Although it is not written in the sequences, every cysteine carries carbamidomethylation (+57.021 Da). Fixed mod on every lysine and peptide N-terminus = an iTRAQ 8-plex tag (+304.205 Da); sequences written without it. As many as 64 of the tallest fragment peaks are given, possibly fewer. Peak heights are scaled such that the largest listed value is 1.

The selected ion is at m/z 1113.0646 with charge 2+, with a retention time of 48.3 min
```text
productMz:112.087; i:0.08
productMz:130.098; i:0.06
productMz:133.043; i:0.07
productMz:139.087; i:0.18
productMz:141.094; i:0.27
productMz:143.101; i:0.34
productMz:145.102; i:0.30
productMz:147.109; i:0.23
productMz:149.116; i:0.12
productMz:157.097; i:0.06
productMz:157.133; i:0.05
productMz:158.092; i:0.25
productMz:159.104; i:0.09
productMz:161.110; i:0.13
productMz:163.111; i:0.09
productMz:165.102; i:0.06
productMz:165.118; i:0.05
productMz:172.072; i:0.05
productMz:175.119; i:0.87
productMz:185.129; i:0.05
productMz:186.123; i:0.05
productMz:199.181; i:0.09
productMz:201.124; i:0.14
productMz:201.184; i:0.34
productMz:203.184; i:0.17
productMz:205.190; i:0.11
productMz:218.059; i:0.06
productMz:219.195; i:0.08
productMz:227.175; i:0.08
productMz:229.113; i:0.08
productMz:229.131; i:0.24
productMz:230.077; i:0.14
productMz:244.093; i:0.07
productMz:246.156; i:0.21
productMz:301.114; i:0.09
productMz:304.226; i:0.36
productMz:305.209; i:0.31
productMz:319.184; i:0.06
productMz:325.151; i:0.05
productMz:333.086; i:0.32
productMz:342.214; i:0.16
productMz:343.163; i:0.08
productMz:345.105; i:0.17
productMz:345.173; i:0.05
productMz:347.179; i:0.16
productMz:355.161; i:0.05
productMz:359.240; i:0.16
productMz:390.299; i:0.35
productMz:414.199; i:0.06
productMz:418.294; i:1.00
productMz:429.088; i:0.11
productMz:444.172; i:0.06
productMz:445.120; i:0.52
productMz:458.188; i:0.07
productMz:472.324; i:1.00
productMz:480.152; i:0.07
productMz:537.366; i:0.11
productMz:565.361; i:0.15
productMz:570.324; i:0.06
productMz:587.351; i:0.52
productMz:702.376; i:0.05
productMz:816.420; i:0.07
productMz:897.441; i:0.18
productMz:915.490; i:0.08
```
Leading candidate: IFCGDLGNEVNDDILAR (99%)
PTMs: only the fixed ones
Error: +2.0 ppm
Explained intensity: 64%
Measured neutral mass: 2224.115 Da
Order not shown by the fragments: C3-D5, L6-E9
Peak annotations: y1 (175.12) | y2 (246.16) | y3 (359.24) | y4 (472.32) | y5 (587.35) | y6 (702.38) | y7 (816.42) | y8 (915.49) | b1 (418.29) | b2 (565.36) | b5 (897.44) | y1-17 (158.09) | y2-17 (229.13) | y3-17 (342.21) | y5-17 (570.32) | a1 (390.30) | a2 (537.37) | internal-LA-28 (157.13) | internal-GN (172.07) | internal-LA (185.13) | internal-IL-28 (199.18) | internal-CG (218.06) | internal-IL (227.18) | internal-ND (230.08) | internal-NE (244.09) | internal-GNE (301.11) | internal-NEV-18 (325.15) | internal-CGD (333.09) | internal-NEV (343.16) | internal-NDD (345.11) | internal-LGNE (414.20) | internal-VNDD (444.17) | internal-EVND (458.19) | internal-FCGD (480.15) | R-17 immonium (112.09) | C(cam) immonium (133.04) | tag ion (305.21)

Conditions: The sample was taken from Rattus rattus. Cleavage enzyme: trypsin. Fragmentation was carried out by HCD, with LTQ Orbitrap Velos as the instrument.